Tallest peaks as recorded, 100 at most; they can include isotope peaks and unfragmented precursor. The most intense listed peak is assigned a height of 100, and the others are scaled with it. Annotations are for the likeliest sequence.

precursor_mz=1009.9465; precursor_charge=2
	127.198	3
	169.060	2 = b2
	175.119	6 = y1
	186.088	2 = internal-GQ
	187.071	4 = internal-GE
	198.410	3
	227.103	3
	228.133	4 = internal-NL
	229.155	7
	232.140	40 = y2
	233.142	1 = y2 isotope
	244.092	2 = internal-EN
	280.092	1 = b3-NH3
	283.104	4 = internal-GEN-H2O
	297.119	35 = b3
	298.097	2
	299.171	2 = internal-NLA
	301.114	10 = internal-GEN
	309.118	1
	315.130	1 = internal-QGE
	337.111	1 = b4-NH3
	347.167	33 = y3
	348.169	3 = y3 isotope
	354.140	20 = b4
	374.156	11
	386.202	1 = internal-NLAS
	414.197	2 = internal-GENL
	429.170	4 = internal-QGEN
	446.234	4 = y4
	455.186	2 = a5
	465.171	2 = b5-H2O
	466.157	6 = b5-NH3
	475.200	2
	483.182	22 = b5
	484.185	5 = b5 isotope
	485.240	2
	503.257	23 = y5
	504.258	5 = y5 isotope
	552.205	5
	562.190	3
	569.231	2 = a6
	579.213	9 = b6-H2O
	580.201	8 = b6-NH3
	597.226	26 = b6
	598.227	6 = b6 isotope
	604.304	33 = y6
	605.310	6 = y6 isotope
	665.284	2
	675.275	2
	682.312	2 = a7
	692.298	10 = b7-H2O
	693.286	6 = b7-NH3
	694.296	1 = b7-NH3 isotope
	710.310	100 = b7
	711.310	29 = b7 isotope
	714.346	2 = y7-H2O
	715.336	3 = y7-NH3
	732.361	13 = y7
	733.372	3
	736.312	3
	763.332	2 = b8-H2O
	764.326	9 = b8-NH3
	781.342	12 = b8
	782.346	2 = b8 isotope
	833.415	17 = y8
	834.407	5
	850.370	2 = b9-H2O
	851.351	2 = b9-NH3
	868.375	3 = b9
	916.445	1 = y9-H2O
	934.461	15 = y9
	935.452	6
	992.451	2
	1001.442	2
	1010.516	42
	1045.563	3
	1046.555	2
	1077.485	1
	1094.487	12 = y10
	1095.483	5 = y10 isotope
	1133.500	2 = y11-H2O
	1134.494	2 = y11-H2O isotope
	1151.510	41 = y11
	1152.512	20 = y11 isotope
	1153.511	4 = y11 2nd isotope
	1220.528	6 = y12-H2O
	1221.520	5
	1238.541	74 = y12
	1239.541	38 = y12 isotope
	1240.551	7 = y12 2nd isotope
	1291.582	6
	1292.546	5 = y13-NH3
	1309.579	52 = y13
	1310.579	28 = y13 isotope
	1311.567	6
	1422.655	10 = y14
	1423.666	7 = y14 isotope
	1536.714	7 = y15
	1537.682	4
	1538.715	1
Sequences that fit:
1) (pyro)-QGQGENLASGC(cam)TTQTGVDGR: 99%
Mods: cyclisation to pyroglutamate on the N-terminus and carbamidomethylation on C11; Elemental formula: C78H127N27O34S; Intensity explained: 87%; Cleavages seen: 18 of 19; Order not shown by the fragments: Q1-G2

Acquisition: The sample was digested using trypsin. Spectra were acquired by HCD fragmentation.